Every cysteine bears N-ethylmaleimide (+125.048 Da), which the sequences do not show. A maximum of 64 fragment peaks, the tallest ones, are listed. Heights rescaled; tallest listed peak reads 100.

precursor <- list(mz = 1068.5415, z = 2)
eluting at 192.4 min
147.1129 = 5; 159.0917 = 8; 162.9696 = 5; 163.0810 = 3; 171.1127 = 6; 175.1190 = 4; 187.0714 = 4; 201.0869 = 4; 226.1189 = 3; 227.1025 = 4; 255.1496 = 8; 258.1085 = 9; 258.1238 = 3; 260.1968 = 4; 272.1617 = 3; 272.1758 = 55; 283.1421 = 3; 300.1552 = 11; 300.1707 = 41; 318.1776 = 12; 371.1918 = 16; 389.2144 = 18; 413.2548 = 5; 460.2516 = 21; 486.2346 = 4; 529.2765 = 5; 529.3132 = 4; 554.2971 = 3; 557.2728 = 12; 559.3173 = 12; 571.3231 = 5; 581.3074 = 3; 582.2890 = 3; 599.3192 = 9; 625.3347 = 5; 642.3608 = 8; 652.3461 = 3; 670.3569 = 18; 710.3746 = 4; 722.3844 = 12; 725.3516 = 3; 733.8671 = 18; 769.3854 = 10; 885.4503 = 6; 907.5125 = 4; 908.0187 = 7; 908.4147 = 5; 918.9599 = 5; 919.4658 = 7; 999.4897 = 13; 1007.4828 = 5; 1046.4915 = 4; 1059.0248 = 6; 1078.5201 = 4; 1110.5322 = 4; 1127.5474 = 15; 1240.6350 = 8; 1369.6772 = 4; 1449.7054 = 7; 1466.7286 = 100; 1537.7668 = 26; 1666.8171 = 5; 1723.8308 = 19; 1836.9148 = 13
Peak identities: 147.1129 is y1 +K, 318.1776 is y3 +GN, 389.2144 is y4 +A, 460.2516 is y5 +A, 559.3173 is y6 +V, 722.3844 is y7 +Y, 885.4503 is y8 +Y, 999.4897 is y9 +N, 1127.5474 is y10 +Q, 1240.6350 is y11 +I, 1369.6772 is y12 +E, 1466.7286 is y13 +P, 733.8671 is y13++, 1537.7668 is y14 +A, 769.3854 is y14++, 1666.8171 is y15 +E, 1723.8308 is y16 +G, 1836.9148 is y17 +L, 918.9599 is y17++, 300.1707 is b2 +WI, 413.2548 is b3 +L, 599.3192 is b5 +GE, 670.3569 is b6 +A, 1110.5322 is y10-NH3, 1449.7054 is y13-NH3, 725.3516 is y13-NH3++, 581.3074 is b5-H2O, 652.3461 is b6-H2O, 272.1758 is a2, 571.3231 is a5, 642.3608 is a6, 171.1127 is internal LG, 187.0714 is internal GE, 201.0869 is internal EA, 227.1025 is internal PE, 258.1085 is internal GEA, 300.1552 is internal LGE, 371.1918 is internal EIQ, 582.2890 is internal PEIQN, 159.0917 is imm W, 919.4658 is y17++ 13C
First choice: WILGEAPEIQNYYVAAGNK
Assignment confidence: almost certain, 99%
Formula: C99H146N24O29 | Monoisotopic mass: 2135.0688 Da

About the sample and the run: Sample source (organism): Drosophila melanogaster. Sample details: strain: S2R+; material: cells; genotype: control knockdown (lacZ dsRNA). Digested with trypsin. The measurements used Q Exactive Plus as the mass spectrometer and HCD for fragmentation.